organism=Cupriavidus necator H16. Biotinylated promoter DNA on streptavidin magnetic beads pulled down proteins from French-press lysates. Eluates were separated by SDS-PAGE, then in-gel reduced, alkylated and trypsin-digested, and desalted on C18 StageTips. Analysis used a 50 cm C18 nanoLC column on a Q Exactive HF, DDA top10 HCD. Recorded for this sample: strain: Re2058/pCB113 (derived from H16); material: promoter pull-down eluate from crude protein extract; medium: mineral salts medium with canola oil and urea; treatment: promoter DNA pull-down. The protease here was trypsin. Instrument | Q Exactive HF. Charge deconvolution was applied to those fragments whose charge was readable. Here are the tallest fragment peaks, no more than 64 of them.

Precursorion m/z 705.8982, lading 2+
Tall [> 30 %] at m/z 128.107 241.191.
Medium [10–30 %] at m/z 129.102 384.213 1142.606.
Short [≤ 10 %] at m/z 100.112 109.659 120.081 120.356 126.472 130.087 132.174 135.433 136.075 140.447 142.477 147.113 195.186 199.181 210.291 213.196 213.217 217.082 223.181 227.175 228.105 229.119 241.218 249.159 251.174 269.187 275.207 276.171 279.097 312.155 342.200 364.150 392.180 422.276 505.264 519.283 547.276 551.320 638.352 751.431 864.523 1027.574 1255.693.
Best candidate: [Acetyl]-IIDYIISEFKK, very likely, 85%
Molecular formula: C68H107N13O19; Theoretical neutral mass: 1409.7806 Da; Bond coverage: 10 of 10; From protein: Chaperone protein DnaK (dnaK, Q0K757); Taxon: Cupriavidus necator; Observed mass: 1409.782 Da; Residues whose order the peaks leave open: none
Peaks accounted for: y1 at 147.113, y2 at 275.207, y3 at 422.276, y4 at 551.320, y5 at 638.352, y6 at 751.431, y7 at 864.523, y8 at 1027.574, y9 at 1142.606, y10 at 1255.693, b2 at 269.187, b3 at 384.213, b4 at 547.276, y1-18 at 129.102, y1-17 at 130.087, b2-18 at 251.174, a1 at 128.107, a2 at 241.191, a4 at 519.283, int(II-28) at 199.181, int(SE) at 217.082, int(II) at 227.175, int(ID) at 229.119, int(FK) at 276.171, int(DY) at 279.097, int(SEF) at 364.150, int(IDY) at 392.180, int(IDYI) at 505.264, imm. F at 120.081, imm. Y at 136.075